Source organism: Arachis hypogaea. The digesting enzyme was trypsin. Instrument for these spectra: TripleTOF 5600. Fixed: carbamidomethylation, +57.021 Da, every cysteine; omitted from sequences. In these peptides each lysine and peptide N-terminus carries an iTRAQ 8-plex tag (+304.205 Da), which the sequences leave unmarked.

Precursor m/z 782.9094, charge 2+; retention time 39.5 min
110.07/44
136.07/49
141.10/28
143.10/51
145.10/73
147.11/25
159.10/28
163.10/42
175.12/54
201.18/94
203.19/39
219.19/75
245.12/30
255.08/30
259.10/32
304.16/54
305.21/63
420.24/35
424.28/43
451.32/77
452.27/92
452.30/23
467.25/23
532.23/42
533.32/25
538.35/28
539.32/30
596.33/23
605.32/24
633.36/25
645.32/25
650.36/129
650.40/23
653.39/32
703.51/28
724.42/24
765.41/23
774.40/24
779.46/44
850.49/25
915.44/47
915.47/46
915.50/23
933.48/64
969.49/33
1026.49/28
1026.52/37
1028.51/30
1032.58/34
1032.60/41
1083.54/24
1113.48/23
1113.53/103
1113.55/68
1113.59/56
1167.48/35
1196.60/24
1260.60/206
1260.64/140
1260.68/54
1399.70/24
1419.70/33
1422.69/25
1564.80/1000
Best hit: FSGGFDIAGFSR (confidence 90%)
Mods: only the fixed ones
Chemical formula: C65[13C]7H105N18[15N]O20
Theoretical neutral mass: 1563.7988 Da
Error: +3.4 ppm
Share of listed intensity explained: 43%
Bonds covered: 5 of 11
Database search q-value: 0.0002
From protein: Uncharacterized protein (Ahy_A04g020840, A0A445DIP1)
Residues: 59-70
Precursor neutral mass: 1563.804 Da
Peak assignments: 175.12 = y1; 305.21 = tag ion; 424.28 = a1; 452.27 = b1; 539.32 = b2; 596.33 = b3; 650.36 = y6; 774.40 = parent-NH3^2; 915.44 = b6; 969.49 = y9; 1026.49 = y10; 1113.53 = y11; 1564.80 = parent